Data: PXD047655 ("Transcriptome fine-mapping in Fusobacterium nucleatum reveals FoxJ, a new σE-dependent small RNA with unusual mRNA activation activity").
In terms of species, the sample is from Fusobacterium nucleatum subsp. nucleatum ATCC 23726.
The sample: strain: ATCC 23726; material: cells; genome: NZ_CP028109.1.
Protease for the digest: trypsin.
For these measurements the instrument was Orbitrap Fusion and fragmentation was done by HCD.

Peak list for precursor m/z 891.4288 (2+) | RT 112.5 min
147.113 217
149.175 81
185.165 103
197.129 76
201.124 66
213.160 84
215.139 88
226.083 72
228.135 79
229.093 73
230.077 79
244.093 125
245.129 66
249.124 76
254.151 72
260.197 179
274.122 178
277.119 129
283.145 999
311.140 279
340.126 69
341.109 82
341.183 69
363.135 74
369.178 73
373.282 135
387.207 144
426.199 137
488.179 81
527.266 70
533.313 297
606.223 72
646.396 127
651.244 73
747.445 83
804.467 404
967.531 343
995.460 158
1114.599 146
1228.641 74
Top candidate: YFENNFYGTLC(cam)LLK, probability 0.99
Modified residues: carbamidomethylation on C11 | Formula: C84H120N18O23S | Calculated monoisotopic mass: 1780.8494 Da | Matched intensity: 74% | Bond coverage: 11 of 13 | Neutral mass: 1780.843 Da | Stretches of unproven order: Y1-F2, E3-N4
Fragment assignments: 147.113 is y1 | 260.197 is y2 | 373.282 is y3 | 533.313 is y4 | 646.396 is y5 | 747.445 is y6 | 804.467 is y7 | 967.531 is y8 | 1114.599 is y9 | 1228.641 is y10 | 311.140 is b2 | 651.244 is b5-NH3 | 283.145 is a2 | 197.129 is internal TL-H2O | 215.139 is internal TL | 226.083 is internal EN-H2O | 229.093 is internal NN | 244.093 is internal EN | 249.124 is internal FE-CO | 274.122 is internal LC(cam) | 277.119 is internal FE | 387.207 is internal LC(cam)L